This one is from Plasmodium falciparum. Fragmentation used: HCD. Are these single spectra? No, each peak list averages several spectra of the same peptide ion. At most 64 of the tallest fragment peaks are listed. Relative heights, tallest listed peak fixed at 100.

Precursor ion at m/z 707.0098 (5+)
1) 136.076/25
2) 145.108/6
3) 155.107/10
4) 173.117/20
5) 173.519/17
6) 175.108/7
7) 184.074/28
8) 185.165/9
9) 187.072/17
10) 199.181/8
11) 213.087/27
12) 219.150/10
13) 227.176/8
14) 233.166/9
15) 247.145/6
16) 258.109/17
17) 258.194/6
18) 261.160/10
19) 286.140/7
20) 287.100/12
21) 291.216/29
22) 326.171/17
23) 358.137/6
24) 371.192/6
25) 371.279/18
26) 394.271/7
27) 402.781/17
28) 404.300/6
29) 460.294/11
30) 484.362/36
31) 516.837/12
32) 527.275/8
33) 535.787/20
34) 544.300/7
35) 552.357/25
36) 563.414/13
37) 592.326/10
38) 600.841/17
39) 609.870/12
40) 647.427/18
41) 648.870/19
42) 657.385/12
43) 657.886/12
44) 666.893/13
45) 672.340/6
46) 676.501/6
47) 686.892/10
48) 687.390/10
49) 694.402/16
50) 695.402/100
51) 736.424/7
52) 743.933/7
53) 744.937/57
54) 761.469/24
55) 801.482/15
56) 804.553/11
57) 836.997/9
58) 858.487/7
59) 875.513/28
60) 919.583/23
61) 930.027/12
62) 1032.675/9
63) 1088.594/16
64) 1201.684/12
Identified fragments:
695.402: y10++
744.937: y11++
484.362: b3+
291.216: y1+
875.513: b6+
213.087: int PD
136.076: Y immonium
552.357: y7++
761.469: b5+
919.583: y5+
371.279: b2+
647.427: b4+
326.171: int PDL
402.781: y4++
187.072: int GE
258.109: int GEA
801.482: y12++
666.893: y9++
563.414: y2+
657.886: y9-H2O++
609.870: y8++
287.100: int GND
930.027: y15++
516.837: y6++
460.294: y5++
804.553: y4+
687.390: y10-NH3++ isotope
261.160: int LF
219.150: int FV-CO
686.892: y10-NH3++
233.166: int LF-CO
836.997: y13++
1032.675: y6+
199.181: int IL-CO
227.176: int IL
858.487: b6-NH3+
286.140: int VGE
736.424: y11-NH3++
394.271: y4-NH3++
358.137: int GNDA
145.108: whole tag
371.192: int GEAL
258.194: b1+
247.145: int FV
676.501: y3+
Proposed peptides:
  (itraq4)-LILYNNPDLILFVGEALVGNDAIDQLK(itraq4)K(itraq4)	0.99
Formula: C155[13C]9H268N37[15N]3O45 | Matched intensity: 75% | Bonds covered: 20 of 27